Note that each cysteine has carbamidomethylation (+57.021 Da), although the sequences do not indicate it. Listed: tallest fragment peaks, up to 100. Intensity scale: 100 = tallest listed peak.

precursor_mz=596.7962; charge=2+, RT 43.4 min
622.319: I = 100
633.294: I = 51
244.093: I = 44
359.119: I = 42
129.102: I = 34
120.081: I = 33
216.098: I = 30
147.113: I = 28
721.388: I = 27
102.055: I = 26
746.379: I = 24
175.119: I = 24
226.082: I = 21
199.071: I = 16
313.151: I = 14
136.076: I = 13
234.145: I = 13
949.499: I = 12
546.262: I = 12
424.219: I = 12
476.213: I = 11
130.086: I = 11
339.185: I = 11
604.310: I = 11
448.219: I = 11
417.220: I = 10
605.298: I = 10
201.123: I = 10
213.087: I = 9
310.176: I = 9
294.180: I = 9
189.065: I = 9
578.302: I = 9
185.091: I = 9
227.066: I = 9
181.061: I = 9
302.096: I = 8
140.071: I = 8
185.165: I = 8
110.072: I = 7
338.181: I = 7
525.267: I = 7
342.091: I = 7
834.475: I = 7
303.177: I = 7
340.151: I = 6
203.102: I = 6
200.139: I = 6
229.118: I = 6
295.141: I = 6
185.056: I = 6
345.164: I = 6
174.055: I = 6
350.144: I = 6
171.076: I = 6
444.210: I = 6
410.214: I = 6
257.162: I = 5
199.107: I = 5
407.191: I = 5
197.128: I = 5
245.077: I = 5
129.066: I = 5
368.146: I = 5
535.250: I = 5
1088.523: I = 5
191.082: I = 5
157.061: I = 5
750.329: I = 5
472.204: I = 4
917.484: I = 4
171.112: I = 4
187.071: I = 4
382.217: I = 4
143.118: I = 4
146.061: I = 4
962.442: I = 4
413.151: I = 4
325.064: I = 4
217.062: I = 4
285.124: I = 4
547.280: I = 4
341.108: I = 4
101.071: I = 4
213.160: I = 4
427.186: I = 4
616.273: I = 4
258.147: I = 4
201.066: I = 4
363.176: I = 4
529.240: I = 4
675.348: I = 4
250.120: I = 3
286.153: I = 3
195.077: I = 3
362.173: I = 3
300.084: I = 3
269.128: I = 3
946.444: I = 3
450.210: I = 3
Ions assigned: y1 at 147.113, y2 at 310.176, y3 at 424.219, y4 at 525.267, y5 at 622.319, y6 at 721.388, y7 at 834.475, y8 at 949.499, b2 at 244.093, b3 at 359.119, b4 at 472.204, y1-H2O at 129.102, y1-NH3 at 130.086, y3-NH3 at 407.191, y5-H2O at 604.310, y5-NH3 at 605.298, b2-H2O at 226.082, b2-NH3 at 227.066, b3-H2O at 341.108, b3-NH3 at 342.091, a2 at 216.098, a4 at 444.210, int(PTN-H2O) at 295.141, int(PTN) at 313.151, int(PTNY) at 476.213, Imm-E at 102.055, Imm-Y at 136.076
Call: NEDIVPTNYK (prob. 0.99)
Mods: none
Mass error: +0.6 ppm
Matched intensity: 49%
Bond coverage: 8 of 9
Protein match: Peroxisomal membrane protein PMP34 (SLC25A17, O43808)
Location: 138-147
Species: Homo sapiens

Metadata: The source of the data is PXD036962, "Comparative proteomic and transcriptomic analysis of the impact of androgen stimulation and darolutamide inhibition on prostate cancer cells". This sample is of Homo sapiens origin. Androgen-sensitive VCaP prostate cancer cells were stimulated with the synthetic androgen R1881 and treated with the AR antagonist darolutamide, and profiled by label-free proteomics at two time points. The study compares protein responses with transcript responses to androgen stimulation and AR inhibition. Conditions of this sample: strain: VCaP; material: prostate cancer cell line. The digestion used trypsin. Instrument used: Q Exactive Plus. Fragmentation used: HCD.